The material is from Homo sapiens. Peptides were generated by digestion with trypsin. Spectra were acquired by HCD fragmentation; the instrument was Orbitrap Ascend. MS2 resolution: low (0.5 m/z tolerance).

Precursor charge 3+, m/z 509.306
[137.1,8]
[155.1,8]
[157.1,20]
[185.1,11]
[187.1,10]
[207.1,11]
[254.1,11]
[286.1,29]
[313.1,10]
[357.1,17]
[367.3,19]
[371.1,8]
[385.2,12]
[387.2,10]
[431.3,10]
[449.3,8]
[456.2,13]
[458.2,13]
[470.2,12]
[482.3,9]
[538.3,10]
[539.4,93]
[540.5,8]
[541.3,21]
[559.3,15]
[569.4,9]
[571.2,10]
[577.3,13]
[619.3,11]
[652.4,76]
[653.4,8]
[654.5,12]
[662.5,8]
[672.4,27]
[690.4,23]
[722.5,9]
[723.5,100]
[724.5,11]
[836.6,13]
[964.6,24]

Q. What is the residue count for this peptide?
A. It contains 15 residues.

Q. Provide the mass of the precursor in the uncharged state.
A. 1524.896 Da. Working: subtract the proton mass 1.00728 from the m/z, then multiply by 3.

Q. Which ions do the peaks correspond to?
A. 155.1 [y1] | 254.1 [y2] | 367.3 [y3] | 482.3 [y4] | 539.4 [y5] | 652.4 [y6] | 723.5 [y7] | 836.6 [y8] | 964.6 [y10] | 449.3 [b4] | 619.3 [b6] | 690.4 [b7] | 137.1 [y1-18] | 431.3 [b4-18] | 672.4 [b7-18] | 187.1 [a2] | 540.5 [y5+i] | 653.4 [y6+i] | 724.5 [y7+i]

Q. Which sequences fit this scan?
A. LTSFIGAIAIGDLVK(+8)
Assignment confidence: 99%
Other candidates: none found

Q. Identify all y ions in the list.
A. y1, y2, y3, y4, y5, y6, y7, y8 and y10.

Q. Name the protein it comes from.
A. T-complex protein 1 subunit beta (CCT2, P78371), residues 26 to 40.